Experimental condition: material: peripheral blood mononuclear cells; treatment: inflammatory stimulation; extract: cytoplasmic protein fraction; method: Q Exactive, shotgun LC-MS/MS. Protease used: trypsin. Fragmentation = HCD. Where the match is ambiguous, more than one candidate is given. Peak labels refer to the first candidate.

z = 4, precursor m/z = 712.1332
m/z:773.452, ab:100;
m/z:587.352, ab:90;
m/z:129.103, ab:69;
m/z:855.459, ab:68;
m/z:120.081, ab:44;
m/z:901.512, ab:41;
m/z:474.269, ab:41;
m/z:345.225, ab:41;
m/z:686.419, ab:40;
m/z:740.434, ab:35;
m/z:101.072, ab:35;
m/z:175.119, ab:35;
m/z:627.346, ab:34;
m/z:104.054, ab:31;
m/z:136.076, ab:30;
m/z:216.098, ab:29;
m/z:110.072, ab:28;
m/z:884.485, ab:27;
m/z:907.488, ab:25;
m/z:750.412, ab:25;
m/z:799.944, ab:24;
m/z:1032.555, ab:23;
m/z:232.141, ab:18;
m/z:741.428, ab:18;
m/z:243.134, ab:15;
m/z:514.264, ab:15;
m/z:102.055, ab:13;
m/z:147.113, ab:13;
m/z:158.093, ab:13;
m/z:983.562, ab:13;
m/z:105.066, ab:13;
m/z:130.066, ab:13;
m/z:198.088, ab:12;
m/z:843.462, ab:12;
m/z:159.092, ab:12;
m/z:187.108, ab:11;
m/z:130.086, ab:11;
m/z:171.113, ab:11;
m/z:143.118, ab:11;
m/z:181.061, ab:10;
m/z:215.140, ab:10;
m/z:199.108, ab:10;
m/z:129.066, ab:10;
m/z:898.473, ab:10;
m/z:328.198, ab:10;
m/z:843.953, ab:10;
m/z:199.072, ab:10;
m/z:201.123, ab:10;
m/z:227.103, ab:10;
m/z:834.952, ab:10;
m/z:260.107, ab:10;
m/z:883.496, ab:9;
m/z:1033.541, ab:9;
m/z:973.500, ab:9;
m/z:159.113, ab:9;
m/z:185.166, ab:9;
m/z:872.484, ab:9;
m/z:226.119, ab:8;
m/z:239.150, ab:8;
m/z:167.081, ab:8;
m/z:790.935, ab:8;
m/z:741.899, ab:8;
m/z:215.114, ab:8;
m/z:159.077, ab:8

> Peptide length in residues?
Length: 25 residues.

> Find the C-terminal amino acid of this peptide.
Residue: arginine (R).

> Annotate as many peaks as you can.
101.072 (Q immonium); 102.055 (E immonium); 104.054 (M immonium); 143.118 (int(AV-28)); 158.093 (y1-17); 159.077 (int(SA)); 159.113 (int(VS-28)); 171.113 (int(AV)); 175.119 (y1); 187.108 (int(VS)); 198.088 (int(SQ-18)); 215.114 (y2-17); 215.140 (int(EL-28)); 216.098 (int(SQ)); 232.141 (y2); 239.150 (b2-17); 243.134 (int(EL)); 260.107 (int(QM)); 328.198 (y3-17); 345.225 (y3); 474.269 (y4); 514.264 (b4); 587.352 (y5); 627.346 (b5); 686.419 (y6); 740.434 (b6); 741.899 (b13-17^2); 750.412 (b13^2); 773.452 (y7); 790.935 (b14-18^2); 799.944 (b14^2); 834.952 (b15-17^2); 843.462 (b15^2); 855.459 (b7); 883.496 (y8-18); 884.485 (y8-17); 901.512 (y8); 907.488 (b16^2); 983.562 (b8); 1032.555 (y9)

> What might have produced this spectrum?
VREELIDKKTESAVSQMQSVIELGR (99%)